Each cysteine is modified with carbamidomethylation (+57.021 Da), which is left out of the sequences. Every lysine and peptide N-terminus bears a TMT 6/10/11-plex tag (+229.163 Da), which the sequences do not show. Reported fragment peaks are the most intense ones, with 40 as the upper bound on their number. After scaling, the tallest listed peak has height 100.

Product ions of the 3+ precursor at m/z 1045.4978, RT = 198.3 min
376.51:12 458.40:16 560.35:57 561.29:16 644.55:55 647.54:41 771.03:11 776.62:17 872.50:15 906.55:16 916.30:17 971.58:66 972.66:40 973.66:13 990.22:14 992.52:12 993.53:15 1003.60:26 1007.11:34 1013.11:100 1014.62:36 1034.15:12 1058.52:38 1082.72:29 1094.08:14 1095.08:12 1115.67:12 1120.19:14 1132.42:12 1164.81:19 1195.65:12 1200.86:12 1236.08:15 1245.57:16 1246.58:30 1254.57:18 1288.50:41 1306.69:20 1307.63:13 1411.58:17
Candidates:
- DLWPMVSPEDTQSLS[Phospho]FSEESPSK (prob. 0.50)
- DLWPMVSPEDTQSLSFS[Phospho]EESPSK (prob. 0.20)
- DLWPMVSPEDTQS[Phospho]LSFSEESPSK (prob. 0.15)
- DLWPMVSPEDT[Phospho]QSLSFSEESPSK (prob. 0.05)
Source protein: Microtubule-associated protein 1A (Map1a, Q9QYR6)
Interpreted peaks, taking the likeliest candidate:
  376.51 y1
  560.35 y3
  647.54 y4
  776.62 y5
  992.52 y7
  1306.69 y9
  1082.72 y17++
  1132.42 y18++
  458.40 b2
  644.55 b3
  872.50 b5
  971.58 b6
  1058.52 b7
  1115.67 b17++
  1288.50 b20++
  1195.65 b19-H3PO4++
  1013.11 precursor-H3PO4+++
  561.29 y3 13C
  972.66 b6 13C
  1307.63 y9 13C

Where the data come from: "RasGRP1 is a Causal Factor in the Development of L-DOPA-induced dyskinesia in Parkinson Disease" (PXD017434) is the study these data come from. The sample analysed here came from Mus musculus. Sample conditions: material: striatum; treatment: L-DOPA; extract: phosphopeptide enrichment (Fe-NTA). The digesting enzyme was trypsin. Data were collected with CID fragmentation on Orbitrap Fusion. Expect fragment mass errors of up to 0.5 m/z.